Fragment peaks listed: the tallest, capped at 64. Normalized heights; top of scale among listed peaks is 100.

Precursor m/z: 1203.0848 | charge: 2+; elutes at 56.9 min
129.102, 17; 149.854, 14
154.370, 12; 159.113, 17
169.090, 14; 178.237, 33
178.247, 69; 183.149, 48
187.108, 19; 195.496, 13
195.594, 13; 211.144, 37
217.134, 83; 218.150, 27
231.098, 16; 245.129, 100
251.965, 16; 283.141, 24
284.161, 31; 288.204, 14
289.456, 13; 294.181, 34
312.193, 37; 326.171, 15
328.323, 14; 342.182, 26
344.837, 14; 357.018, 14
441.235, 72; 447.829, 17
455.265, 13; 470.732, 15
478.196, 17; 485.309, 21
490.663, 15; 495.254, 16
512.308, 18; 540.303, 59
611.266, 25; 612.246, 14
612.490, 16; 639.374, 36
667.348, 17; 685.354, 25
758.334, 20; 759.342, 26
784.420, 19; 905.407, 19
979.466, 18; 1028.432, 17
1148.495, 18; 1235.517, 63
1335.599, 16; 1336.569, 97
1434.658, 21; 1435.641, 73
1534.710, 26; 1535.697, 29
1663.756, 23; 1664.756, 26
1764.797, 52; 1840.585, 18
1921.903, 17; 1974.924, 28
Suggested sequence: SVPFPITEVVTSNEFFDYN(deam)AK, 50%; else something else, 50%
Peaks accounted for: 129.10 [y1-18], 159.11 [a2], 187.11 [b2], 218.15 [y2], 284.16 [b3], 294.18 [int. PIT-18], 312.19 [int. PIT], 342.18 [int. PFP], 441.24 [int. PITE], 455.27 [int. PFPI], 478.20 [int. SNEF], 540.30 [int. PITEV], 611.27 [y5], 639.37 [int. PITEVV], 685.35 [int. PFPITE], 758.33 [y6], 759.34 [y13-17^2], 905.41 [y7], 979.47 [y17-17^2], 1148.50 [y9], 1235.52 [y10], 1336.57 [y11], 1435.64 [y12], 1534.71 [y13], 1663.76 [y14], 1664.76 [y14 isotope], 1764.80 [y15], 1974.92 [y17]

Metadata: Sample organism: Prevotella intermedia ATCC 25611 = DSM 20706. Experimental condition: strain: ATCC 25611. The digesting enzyme was trypsin. The measurements used Orbitrap Fusion Lumos as the mass spectrometer and HCD for fragmentation.